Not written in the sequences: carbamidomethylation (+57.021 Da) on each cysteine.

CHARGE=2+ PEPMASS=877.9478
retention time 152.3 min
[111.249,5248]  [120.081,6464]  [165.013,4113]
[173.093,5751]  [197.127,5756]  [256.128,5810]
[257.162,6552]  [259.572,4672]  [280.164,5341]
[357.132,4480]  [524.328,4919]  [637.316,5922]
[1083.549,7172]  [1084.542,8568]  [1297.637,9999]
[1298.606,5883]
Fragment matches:
| m/z | ion |
|---|---|
| 120.08 | immonium F |
| 173.09 | b_2 |
| 256.13 | b_3-H2O |
| 1083.55 | y_9 |
| 1297.64 | y_11 |
Candidate sequences:
  TATALDVFEAVDSFLR: about even, 60%
Measured neutral mass: 1753.881 Da

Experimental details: The material is from Mus musculus. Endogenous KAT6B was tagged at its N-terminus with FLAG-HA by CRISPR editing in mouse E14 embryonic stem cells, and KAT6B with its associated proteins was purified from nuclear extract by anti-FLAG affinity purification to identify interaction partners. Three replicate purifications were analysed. Sample conditions: strain: E14 embryonic stem cells; material: nuclear extract; genotype: endogenous N-terminal FLAG-HA-tagged Kat6b; treatment: FLAG affinity purification, bait KAT6B; extract: anti-FLAG pull-down eluate, in-gel trypsin digest. enzyme=trypsin. These are HCD spectra acquired on Orbitrap Fusion Lumos.